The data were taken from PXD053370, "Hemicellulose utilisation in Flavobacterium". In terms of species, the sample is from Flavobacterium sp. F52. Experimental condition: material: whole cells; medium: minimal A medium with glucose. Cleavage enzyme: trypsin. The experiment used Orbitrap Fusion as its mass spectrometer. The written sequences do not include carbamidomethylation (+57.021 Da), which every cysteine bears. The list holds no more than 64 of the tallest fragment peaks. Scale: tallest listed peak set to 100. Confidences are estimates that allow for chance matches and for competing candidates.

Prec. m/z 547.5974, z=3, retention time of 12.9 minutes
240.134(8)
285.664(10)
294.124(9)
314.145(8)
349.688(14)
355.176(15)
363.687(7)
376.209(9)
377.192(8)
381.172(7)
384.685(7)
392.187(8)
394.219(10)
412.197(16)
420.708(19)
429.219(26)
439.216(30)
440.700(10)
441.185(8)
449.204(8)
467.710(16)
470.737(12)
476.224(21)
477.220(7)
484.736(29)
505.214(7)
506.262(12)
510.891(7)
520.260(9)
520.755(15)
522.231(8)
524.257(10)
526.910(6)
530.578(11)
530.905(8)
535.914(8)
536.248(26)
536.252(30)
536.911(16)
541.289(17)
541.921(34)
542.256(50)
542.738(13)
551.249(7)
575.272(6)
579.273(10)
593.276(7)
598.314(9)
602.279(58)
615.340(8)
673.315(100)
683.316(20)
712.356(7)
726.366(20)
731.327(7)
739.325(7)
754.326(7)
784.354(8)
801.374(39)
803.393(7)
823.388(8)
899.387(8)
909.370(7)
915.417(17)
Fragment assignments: y3 = 439.216; y4 = 602.279; y5 = 673.315; y6 = 801.374; y7 = 915.417; b3 = 394.219; b4 = 541.289; b5 = 598.314; b6 = 726.366; b6++ = 363.687; b7++ = 420.708; b8++ = 484.736; b9++ = 520.260; b11++ = 683.316; y6-NH3 = 784.354; y6-H2O++ = 392.187; y7-H2O++ = 449.204; b3-H2O = 376.209; b3-NH3 = 377.192; b4-NH3 = 524.257; b6-NH3++ = 355.176; b7-NH3 = 823.388; b7-NH3++ = 412.197; b8-NH3++ = 476.224; b10-NH3++ = 593.276; b12-NH3++ = 739.325; prec-NH3+++ = 541.921; internal-NQA = 314.145; prec-NH3+++ M+1 = 542.256
Assignment: KHQFGQNQAYYEK
Certainty: 99%
Could also be: -
Modified residues: none
Elemental formula: C74H105N21O22
Mass error: -2.4 ppm
Explained intensity: 62%
Bond coverage: 9 of 12
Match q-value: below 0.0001
Protein: Ferric uptake regulation protein (fur, A0A1G5EK30)
Location: 84-96
Residues whose order the peaks leave open: K1-Q3, E12-K13